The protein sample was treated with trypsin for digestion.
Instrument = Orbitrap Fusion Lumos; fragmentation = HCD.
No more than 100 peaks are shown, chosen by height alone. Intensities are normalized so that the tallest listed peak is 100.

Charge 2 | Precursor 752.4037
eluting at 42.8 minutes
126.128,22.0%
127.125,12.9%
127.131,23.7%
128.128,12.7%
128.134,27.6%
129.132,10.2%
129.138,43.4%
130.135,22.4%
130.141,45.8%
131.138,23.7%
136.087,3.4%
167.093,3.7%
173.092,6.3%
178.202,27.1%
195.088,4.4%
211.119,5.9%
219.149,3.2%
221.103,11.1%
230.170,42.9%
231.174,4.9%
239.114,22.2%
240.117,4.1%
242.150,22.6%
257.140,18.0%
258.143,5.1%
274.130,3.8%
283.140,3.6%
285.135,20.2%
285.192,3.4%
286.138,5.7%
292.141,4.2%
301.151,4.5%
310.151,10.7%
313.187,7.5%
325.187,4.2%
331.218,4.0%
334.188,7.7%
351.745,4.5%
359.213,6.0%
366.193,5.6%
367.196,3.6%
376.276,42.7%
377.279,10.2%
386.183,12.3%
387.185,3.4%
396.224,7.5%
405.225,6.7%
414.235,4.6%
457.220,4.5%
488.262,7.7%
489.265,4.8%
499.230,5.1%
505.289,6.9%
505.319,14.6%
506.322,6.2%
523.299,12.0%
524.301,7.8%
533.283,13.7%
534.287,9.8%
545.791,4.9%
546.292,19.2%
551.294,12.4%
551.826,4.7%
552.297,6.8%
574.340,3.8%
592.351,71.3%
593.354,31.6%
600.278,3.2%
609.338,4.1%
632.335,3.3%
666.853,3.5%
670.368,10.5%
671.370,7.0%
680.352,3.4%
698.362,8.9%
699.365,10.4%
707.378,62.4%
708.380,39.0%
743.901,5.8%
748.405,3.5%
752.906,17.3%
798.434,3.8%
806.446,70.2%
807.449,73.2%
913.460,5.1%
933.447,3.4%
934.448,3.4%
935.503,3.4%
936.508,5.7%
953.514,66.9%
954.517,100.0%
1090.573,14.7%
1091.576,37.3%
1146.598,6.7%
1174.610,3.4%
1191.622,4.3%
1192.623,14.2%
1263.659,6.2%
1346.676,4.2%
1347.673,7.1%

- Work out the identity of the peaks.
  y1 +K(+229.16) at 376.28 | y2 +E at 505.32 | y3 +S at 592.35 | y4 +D at 707.38 | y5 +V at 806.45 | y6 +F at 953.51 | y7 +H at 1090.57 | y7²⁺ at 545.79 | y8 +T at 1191.62 | b3 +AGI at 242.15 | b4 +A at 313.19 | b5 +T at 414.24 | b6 +H at 551.29 | b7 +F at 698.36 | y3-H2O at 574.34 | y6-H2O at 935.50 | b5-H2O at 396.22 | b6-H2O at 533.28 | b7-H2O at 680.35 | a4 at 285.19 | a6 at 523.30 | a7 at 670.37 | internal-AT at 173.09 | internal-TH-CO at 211.12 | internal-TH-H2O at 221.10 | internal-TH at 239.11 | internal-HF-CO at 257.14 | internal-HF at 285.14 | internal-ATH-H2O at 292.14 | internal-ATH at 310.15 | internal-THF at 386.18 | internal-ATHF at 457.22 | internal-HFVD at 499.23 | whole tag at 230.17 | tag reporter at 126.13 | tag reporter at 127.13 | tag reporter at 127.13 | tag reporter at 128.13 | tag reporter at 128.13 | tag reporter at 129.13 | tag reporter at 129.14 | tag reporter at 130.14 | tag reporter at 130.14 | tag reporter at 131.14 | whole tag isotope at 231.17 | internal-TH isotope at 240.12 | internal-HF-CO isotope at 258.14 | internal-HF isotope at 286.14 | y1 isotope at 377.28 | internal-THF isotope at 387.19 | y2 isotope at 506.32 | a6 isotope at 524.30 | b6-H2O isotope at 534.29 | b6 isotope at 552.30 | y3 isotope at 593.35 | a7 isotope at 671.37 | y4 isotope at 708.38 | y5 isotope at 807.45

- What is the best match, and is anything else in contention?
  AGIATHFVDSEK(+229.16)
Certainty: 99%
Not ruled out: n/a

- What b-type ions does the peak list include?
  b3, b4, b5, b6 and b7.

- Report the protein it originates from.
  3-hydroxyisobutyryl-CoA hydrolase, mitochondrial (Hibch, Q8QZS1), residues 209 to 220.

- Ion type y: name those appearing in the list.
  y1, y2, y3, y4, y5, y6, y7 and y8.

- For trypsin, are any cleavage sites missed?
  Count: 0.